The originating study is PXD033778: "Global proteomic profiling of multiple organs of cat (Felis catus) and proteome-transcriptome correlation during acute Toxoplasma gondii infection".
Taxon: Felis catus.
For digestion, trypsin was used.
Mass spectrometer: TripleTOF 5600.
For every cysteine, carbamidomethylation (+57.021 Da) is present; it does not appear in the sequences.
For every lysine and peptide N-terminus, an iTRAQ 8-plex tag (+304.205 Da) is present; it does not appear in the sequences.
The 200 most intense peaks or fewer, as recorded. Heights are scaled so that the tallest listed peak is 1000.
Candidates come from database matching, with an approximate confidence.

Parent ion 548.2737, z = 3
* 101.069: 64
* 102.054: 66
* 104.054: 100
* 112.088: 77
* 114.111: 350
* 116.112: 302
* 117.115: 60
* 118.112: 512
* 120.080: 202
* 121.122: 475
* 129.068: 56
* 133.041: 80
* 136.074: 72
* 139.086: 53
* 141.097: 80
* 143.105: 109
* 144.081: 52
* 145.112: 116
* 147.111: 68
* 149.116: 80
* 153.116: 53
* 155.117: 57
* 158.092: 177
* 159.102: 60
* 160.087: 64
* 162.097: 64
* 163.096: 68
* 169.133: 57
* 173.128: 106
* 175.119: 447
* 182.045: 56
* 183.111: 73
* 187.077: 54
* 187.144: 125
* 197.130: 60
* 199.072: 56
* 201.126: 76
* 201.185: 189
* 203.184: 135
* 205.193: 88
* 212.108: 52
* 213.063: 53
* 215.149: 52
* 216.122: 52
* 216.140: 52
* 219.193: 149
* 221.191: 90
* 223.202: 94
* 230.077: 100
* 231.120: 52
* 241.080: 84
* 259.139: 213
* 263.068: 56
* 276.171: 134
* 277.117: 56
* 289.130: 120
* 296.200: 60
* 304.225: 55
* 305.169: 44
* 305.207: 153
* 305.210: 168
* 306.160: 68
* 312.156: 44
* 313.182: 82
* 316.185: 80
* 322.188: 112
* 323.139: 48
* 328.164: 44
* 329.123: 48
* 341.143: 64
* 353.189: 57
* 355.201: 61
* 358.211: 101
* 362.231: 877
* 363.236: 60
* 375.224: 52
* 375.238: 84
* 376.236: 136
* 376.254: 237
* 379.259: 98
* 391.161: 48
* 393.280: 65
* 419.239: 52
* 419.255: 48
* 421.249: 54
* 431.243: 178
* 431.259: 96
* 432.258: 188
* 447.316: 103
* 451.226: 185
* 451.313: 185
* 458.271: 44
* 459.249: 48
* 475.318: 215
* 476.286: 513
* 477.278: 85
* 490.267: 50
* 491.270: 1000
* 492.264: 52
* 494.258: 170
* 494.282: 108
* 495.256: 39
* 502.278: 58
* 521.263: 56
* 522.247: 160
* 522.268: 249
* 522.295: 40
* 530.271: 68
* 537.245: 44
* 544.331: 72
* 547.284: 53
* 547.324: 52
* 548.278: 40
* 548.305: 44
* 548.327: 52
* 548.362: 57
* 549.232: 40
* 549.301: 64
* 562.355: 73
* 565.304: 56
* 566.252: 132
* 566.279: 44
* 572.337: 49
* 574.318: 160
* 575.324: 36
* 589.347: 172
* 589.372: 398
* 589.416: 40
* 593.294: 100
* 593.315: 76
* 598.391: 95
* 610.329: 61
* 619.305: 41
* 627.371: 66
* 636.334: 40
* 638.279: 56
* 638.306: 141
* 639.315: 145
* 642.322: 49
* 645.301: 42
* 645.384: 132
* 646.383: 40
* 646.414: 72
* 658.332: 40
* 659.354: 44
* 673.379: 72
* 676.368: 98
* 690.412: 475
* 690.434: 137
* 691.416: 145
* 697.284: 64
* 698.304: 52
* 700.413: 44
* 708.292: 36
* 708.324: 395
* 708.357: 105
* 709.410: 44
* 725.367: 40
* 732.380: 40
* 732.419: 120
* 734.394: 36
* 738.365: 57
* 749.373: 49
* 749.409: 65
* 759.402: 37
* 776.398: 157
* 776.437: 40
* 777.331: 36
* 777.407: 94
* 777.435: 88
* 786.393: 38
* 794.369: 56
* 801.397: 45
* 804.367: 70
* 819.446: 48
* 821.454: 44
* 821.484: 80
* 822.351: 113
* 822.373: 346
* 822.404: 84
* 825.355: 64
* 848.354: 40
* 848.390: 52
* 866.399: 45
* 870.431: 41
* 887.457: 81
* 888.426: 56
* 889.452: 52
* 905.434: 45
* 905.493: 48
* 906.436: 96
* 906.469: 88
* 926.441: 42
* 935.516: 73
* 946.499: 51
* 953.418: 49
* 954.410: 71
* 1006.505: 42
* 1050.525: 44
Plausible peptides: {"GCADNMTLTVTR": 0.99}
Mods: only the fixed ones
Formula: C59[13C]7H115N20[15N]O23S2
Calculated mass: 1641.8121 Da
Matched intensity: 35%
Cleavages seen: 11 of 11
Taxon: Felis catus
Measured neutral mass: 1641.799 Da
Residues whose order the peaks leave open: none
Annotated peaks: 175.119 y1 +R, 276.171 y2 +T, 375.238 y3 +V, 476.286 y4 +T, 589.372 y5 +L, 690.412 y6 +T, 821.454 y7 +M, 935.516 y8 +N, 1050.525 y9 +D, 362.231 b1 +G, 522.268 b2 +C, 593.294 b3 +A, 708.324 b4 +D, 822.373 b5 +N, 953.418 b6 +M, 158.092 y1-NH3, 259.139 y2-NH3, 358.211 y3-NH3, 458.271 y4-H2O, 572.337 y5-NH3, 673.379 y6-NH3, 459.249 y8-H2O(2+), 804.367 b5-H2O, 565.304 a3, 548.278 prec(3+), 316.185 int. TLT, 104.054 imm M, 112.088 imm R-NH3, 114.111 reporter ion, 116.112 reporter ion, 117.115 reporter ion, 118.112 reporter ion, 121.122 reporter ion, 363.236 b1 iso1, 691.416 y6 iso1